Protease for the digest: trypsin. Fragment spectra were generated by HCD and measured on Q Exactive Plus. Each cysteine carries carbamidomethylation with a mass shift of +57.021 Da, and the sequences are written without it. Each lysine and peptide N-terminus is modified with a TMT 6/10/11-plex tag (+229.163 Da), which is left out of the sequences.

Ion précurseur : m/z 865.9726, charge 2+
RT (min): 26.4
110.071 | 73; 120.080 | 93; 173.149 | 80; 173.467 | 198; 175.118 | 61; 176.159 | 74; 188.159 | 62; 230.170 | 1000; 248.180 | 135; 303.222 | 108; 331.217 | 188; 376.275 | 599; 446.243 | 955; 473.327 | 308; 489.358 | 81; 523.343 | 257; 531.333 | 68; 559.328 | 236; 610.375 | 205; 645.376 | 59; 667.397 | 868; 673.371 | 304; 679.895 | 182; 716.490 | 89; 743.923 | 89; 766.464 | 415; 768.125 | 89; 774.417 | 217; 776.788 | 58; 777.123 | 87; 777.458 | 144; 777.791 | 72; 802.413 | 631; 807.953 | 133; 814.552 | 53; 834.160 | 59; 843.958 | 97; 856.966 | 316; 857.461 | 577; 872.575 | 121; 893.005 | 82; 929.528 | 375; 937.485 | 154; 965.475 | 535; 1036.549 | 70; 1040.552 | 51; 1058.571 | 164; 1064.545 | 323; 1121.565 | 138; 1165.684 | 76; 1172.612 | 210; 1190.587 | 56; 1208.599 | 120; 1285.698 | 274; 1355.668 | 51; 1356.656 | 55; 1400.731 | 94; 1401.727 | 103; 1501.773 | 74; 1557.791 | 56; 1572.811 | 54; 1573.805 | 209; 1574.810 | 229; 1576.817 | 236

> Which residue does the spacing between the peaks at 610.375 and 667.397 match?
The gap equals 57.022 and corresponds to glycine (G), which has a residue mass of 57.021.

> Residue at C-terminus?
K, lysine.

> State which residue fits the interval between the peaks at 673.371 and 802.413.
Gap of 129.042 observed, consistent with residue mass 129.043 for glutamate (E).

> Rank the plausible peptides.
TDLNEYVGSFK - almost certain, 99%

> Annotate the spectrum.
230.170	whole tag
446.243	b2
667.397	y4
802.413	b5
376.275	y1
857.461	prec-NH3++
965.475	b6
766.464	y5
929.528	y6
1064.545	b7
856.966	prec-H2O++
673.371	b4
1285.698	y9
523.343	y2
559.328	b3
774.417	a5
1172.612	y8
610.375	y3
331.217	b1
1058.571	y7
937.485	a6
1121.565	b8
1208.599	b9
303.222	a1
1401.727	y10 iso1
1400.731	y10
120.080	imm. F
1036.549	a7
531.333	a3
645.376	a4
1190.587	b9-H2O
1355.668	b10
1040.552	y7-H2O

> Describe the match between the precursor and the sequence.
Calculation gives m/z 865.9719, hence an error of +0.8 ppm.

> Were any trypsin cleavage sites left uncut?
The peptide contains none.

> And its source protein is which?
Arsenite methyltransferase (CTHT_0041800, G0SAC6, Chaetomium thermophilum), residues 336 to 346.